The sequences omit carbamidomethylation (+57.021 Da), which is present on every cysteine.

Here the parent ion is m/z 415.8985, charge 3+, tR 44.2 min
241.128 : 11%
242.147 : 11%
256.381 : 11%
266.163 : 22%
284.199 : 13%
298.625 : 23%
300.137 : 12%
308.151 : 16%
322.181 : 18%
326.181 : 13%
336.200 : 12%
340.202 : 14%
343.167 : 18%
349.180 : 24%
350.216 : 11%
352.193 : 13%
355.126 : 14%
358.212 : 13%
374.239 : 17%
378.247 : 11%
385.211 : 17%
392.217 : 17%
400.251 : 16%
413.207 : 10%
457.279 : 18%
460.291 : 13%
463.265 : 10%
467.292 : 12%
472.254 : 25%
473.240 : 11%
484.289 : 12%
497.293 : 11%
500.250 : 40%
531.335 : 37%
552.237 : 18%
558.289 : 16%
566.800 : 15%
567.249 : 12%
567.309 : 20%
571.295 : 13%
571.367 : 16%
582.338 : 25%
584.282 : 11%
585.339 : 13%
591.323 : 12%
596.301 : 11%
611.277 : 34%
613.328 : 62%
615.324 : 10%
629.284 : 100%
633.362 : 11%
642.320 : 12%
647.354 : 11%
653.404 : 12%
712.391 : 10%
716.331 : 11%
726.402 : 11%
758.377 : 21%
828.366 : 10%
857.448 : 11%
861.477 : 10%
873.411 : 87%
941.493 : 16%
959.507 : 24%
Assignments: 633.36 y5, 861.48 y7, 566.80 y9²⁺, 484.29 b4, 613.33 b5, 558.29 y9-NH3²⁺, 596.30 b5-NH3, 585.34 a5
Peptide call: LDRVEEPFIK
Estimated probability: 0.90
Modifications: none
Formula: C57H92N14O17
Theoretical neutral mass: 1244.6765 Da
Precursor mass error: -2.3 ppm
Intensity explained: 13%
Bonds covered: 4 of 9
Protein match: Elongation factor 4 (lepA, A5FLU8)
Protein's organism: Flavobacterium johnsoniae

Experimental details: Origin (species): Flavobacterium johnsoniae. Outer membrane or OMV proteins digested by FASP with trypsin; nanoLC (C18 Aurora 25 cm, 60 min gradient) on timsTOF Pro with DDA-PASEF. Sample conditions: medium: CYE medium. Enzyme used for proteolysis: trypsin. The instrument used was timsTOF Pro.